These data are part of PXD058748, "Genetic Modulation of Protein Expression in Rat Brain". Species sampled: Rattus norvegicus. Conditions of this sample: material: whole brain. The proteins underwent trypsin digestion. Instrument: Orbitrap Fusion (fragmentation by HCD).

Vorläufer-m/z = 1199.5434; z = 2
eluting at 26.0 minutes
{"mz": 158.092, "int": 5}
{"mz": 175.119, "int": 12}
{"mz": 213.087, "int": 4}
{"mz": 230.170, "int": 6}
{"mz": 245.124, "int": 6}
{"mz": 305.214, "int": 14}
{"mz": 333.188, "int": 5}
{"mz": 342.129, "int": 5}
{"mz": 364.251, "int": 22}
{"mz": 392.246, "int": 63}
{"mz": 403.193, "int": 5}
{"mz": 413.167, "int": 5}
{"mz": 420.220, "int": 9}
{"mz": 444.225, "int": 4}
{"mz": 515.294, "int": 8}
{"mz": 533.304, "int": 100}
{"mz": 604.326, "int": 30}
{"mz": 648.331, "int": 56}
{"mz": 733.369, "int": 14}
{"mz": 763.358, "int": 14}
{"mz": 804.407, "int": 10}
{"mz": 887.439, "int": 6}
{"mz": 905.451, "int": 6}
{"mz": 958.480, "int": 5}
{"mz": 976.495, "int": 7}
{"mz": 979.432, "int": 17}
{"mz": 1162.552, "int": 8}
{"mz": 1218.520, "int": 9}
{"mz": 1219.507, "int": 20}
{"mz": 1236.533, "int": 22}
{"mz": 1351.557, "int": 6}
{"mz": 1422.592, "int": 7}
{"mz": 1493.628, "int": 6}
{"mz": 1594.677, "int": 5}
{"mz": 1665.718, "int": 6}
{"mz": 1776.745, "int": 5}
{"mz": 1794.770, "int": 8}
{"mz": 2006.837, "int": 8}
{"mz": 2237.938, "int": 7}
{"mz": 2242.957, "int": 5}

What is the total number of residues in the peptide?
It contains 20 residues.

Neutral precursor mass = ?
2397.072 Da, calculated as (m/z − 1.00728) × 2.

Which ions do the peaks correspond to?
y(1) +R at 175.119, y(3) +AS at 333.188, y(4) +S at 420.220, y(5) +L at 533.304, y(6) +D at 648.331, y(7) +D at 763.358, y(9) +SE at 979.432, y(11) +QE at 1236.533, y(12) +D at 1351.557, y(13) +A at 1422.592, y(14) +A at 1493.628, y(15) +T at 1594.677, y(16) +A at 1665.718, y(17) +E at 1794.770, y(19) +PD at 2006.837, b(1) +[TMTpro]-S at 392.246, b(3) +PD at 604.326, b(4) +E at 733.369, b(5) +A at 804.407, b(6) +T at 905.451, b(7) +A at 976.495, b(9) +AD at 1162.552, y(1)-NH3 at 158.092, y(2)-NH3 at 245.124, y(4)-NH3 at 403.193, y(5)-H2O at 515.294, y(11)-H2O at 1218.520, y(11)-NH3 at 1219.507, y(17)-H2O at 1776.745, b(6)-H2O at 887.439, b(7)-H2O at 958.480, a(1) at 364.251, internal PD at 213.087, internal PDE at 342.129, internal PDEA at 413.167, cleaved tag at 305.214

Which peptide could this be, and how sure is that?
[TMTpro]-SPDEATAADQESEDDLSASR
Assignment confidence: 0.99